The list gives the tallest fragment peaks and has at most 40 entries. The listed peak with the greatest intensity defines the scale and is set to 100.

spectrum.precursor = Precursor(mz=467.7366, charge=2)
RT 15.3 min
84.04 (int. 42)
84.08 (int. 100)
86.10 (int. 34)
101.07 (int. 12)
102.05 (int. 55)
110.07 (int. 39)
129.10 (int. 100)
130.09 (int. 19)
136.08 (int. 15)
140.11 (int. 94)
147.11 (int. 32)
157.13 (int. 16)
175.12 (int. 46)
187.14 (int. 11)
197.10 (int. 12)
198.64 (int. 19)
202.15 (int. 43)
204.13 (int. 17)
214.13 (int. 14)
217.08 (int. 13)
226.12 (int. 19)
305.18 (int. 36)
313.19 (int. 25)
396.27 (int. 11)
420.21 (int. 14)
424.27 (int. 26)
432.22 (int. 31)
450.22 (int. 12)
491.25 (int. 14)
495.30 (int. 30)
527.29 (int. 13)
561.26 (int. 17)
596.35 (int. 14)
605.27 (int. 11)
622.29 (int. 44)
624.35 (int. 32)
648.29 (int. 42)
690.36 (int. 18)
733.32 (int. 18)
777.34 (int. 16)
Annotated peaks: 147.11 y(1); 204.13 y(2); 305.18 y(3); 420.21 y(4); 491.25 y(5); 622.29 y(6); 313.19 b(2); 129.10 y(1)-H2O; 130.09 y(1)-NH3; 733.32 y(7)-NH3; 157.13 a(1); 84.04 Imm-Q-NH3; 84.08 Imm-K-NH3; 101.07 Imm-Q
Best hit: K[Propionyl]QMADTGK
Assignment confidence: fairly confident
Modifications: propionylation on K1; Molecular formula: C38H67N11O14S; Calculated mass: 933.4590 Da; Intensity explained: 42%; Bond coverage: 6 of 7; From protein: Heterogeneous nuclear ribonucleoprotein U (HNRNPU, Q00839); Position in protein: 544-551; Neutral mass: 933.459 Da

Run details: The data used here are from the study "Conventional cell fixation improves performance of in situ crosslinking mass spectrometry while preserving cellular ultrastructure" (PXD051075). Species in the dataset: Escherichia coli and Homo sapiens. Sample conditions: strain: A549; material: cells; treatment: 4% formaldehyde fixation; dose: 1 mM labeling reagent; time: 30 min labeling; medium: Ham's F-12K with 10% FBS. Peptides were generated by digestion with trypsin. Peptides were fragmented with HCD and the spectra were recorded on Orbitrap Eclipse.